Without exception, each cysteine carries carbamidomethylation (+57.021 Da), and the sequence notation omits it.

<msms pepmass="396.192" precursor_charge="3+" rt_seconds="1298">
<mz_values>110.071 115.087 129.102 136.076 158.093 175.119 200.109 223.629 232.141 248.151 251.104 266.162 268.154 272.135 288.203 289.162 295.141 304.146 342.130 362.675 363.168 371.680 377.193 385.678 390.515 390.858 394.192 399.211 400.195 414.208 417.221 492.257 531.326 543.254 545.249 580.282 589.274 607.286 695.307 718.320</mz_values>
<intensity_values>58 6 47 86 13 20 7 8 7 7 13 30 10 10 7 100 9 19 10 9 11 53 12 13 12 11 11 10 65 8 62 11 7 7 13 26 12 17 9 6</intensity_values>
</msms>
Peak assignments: y3 (289.162), Y immonium (136.076), y4-17 (400.195), y4 (417.221), H immonium (110.071), b2 (266.162), y5 (580.282), y1 (175.119), b5^2 (304.146), b5 (607.286), y1-17 (158.093), b6^2 (385.678), p-17^3 (390.515), b5-18 (589.274), b4 (492.257), y4-18 (399.211), internal PED (342.130), y3-17 (272.135), y6 (695.307), b5-18^2 (295.141), b2-18 (248.151), y2 (232.141)
Plausible peptides:
- HKPEDYQGGR, probability 0.99
Formula: C50H75N17O17
Calculated mass: 1185.5527 Da
Matched intensity: 71%
Backbone bonds with an ion: 7 of 9
Organism: Danio rerio
Observed mass: 1185.554 Da
Residues whose order the peaks leave open: H1-K2, P3-E4

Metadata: Sample from Danio rerio. The sample: material: gut; genotype: wild type. For digestion, trypsin was used. Tandem mass spectra were obtained on Orbitrap Exploris 480 by means of HCD fragmentation.